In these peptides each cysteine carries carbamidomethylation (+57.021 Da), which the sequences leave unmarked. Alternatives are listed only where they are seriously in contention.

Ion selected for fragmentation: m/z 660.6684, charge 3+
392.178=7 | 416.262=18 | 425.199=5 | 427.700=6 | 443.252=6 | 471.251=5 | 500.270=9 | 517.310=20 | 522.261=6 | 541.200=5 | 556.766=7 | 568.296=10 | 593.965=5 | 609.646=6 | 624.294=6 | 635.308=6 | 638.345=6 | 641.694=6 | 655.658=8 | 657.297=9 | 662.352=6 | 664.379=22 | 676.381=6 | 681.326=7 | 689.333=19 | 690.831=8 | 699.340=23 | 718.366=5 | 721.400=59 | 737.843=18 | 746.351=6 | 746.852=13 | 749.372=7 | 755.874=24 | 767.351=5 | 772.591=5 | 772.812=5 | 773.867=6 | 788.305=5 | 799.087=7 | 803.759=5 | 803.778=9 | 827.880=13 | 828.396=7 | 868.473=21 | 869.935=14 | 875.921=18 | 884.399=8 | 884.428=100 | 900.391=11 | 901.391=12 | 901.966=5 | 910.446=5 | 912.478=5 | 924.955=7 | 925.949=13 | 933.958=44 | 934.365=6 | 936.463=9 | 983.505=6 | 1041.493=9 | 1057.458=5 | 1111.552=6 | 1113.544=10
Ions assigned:
- y3, 416.26
- y4, 517.31
- y5, 664.38
- y6, 721.40
- y7, 868.47
- y8, 983.51
- y9, 1111.55
- y11++, 689.33
- y12++, 746.35
- y13++, 827.88
- y14++, 884.43
- y15++, 933.96
- b9++, 556.77
- y12-NH3++, 737.84
- y14-NH3++, 875.92
- y15-H2O++, 924.96
- b13-H2O++, 773.87
Putative peptide: IVLYNHEQDFGFTLQR, firm, 99%
Monoisotopic mass: 1978.9901 Da
Intensity explained: 51%
Neutral mass: 1978.983 Da
Order not fixed by the main ion series: H6-E7, L14-R16

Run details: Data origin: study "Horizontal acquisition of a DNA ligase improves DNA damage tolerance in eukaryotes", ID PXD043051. The analysed material came from Adineta vaga. Protease: trypsin. The data come from timsTOF Pro.